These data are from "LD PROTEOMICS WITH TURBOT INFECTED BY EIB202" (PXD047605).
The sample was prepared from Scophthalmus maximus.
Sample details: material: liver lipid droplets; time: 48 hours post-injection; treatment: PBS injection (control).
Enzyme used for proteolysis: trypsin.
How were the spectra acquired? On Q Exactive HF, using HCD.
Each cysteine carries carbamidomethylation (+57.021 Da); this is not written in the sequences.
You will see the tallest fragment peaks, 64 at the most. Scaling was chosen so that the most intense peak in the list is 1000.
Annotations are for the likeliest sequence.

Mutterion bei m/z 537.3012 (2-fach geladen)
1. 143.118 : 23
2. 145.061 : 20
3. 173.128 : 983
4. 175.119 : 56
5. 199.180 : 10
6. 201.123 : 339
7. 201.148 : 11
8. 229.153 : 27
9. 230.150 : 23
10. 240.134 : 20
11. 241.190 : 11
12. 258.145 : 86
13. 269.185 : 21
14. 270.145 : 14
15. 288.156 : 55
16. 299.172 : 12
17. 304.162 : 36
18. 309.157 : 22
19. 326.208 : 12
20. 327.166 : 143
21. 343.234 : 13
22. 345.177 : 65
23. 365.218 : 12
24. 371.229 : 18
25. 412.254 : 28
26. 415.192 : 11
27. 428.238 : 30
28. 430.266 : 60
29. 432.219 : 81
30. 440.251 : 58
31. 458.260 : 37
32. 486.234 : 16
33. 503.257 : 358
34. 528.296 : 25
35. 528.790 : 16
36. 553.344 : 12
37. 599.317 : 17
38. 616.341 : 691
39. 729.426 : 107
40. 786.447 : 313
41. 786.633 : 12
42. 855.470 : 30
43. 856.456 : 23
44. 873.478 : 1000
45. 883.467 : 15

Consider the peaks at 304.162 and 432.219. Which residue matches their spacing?
Subtraction gives 128.057, which matches the residue mass of glutamine (Q) (128.059).

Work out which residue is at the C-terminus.
Arginine (R)

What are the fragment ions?
| m/z | ion |
|---|---|
| 175.12 | y1 +R |
| 304.16 | y2 +E |
| 432.22 | y3 +Q |
| 503.26 | y4 +A |
| 616.34 | y5 +L |
| 729.43 | y6 +I |
| 365.22 | y6++ |
| 786.45 | y7 +G |
| 873.48 | y8 +S |
| 201.12 | b2 +SL |
| 288.16 | b3 +S |
| 345.18 | b4 +G |
| 458.26 | b5 +I |
| 415.19 | y3-NH3 |
| 486.23 | y4-NH3 |
| 599.32 | y5-NH3 |
| 855.47 | y8-H2O |
| 856.46 | y8-NH3 |
| 428.24 | y8-H2O++ |
| 270.15 | b3-H2O |
| 327.17 | b4-H2O |
| 440.25 | b5-H2O |
| 173.13 | a2 |
| 430.27 | a5 |
| 528.30 | precursor-H2O++ |
| 528.79 | precursor-NH3++ |
| 145.06 | int SG |
| 240.13 | int LSG-H2O |
| 258.15 | int LSG |
| 371.23 | int LSGI |

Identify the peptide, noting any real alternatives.
SLSGILAQER (very high, 99%)

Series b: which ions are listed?
b2, b3, b4 and b5.